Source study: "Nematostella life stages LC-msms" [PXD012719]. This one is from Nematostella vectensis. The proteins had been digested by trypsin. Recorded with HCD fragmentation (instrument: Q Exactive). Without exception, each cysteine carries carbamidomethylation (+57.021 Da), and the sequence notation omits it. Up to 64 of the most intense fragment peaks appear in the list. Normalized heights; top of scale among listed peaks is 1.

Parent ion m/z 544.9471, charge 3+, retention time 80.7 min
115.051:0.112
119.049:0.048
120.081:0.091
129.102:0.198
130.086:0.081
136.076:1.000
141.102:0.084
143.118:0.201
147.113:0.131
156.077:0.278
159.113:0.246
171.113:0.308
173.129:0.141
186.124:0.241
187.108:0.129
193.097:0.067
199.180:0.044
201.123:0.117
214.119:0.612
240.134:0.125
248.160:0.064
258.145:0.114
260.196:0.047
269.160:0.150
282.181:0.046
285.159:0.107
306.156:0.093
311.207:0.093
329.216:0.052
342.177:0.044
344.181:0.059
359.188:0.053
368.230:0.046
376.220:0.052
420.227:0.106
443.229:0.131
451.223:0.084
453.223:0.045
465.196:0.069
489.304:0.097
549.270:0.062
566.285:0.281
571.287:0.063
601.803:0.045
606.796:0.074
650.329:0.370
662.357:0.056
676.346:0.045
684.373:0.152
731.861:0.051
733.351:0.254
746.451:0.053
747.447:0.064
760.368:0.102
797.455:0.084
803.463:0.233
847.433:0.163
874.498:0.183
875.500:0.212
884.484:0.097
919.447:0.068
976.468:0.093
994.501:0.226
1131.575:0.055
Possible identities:
- LGYPAHFGQLECLK [very strong, 99%]
PTMs: only the fixed ones; Molecular formula: C75H113N19O20S; Calculated monoisotopic mass: 1631.8130 Da; Matched intensity: 41%; Backbone bonds with an ion: 12 of 13; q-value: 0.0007
Matched peaks: 120.081 = imm. F | 129.102 = y1-H2O+ | 130.086 = y1-NH3+ | 136.076 = imm. Y | 143.118 = a2+ | 147.113 = y1+ | 171.113 = b2+ | 260.196 = y2+ | 306.156 = internal PAH | 420.227 = y3+ | 453.223 = internal PAHF | 549.270 = y4+ | 566.285 = y9++ | 601.803 = y10++ | 650.329 = y11++ | 662.357 = y5+ | 731.861 = y12++ | 760.368 = y13++ | 847.433 = y7+ | 994.501 = y8+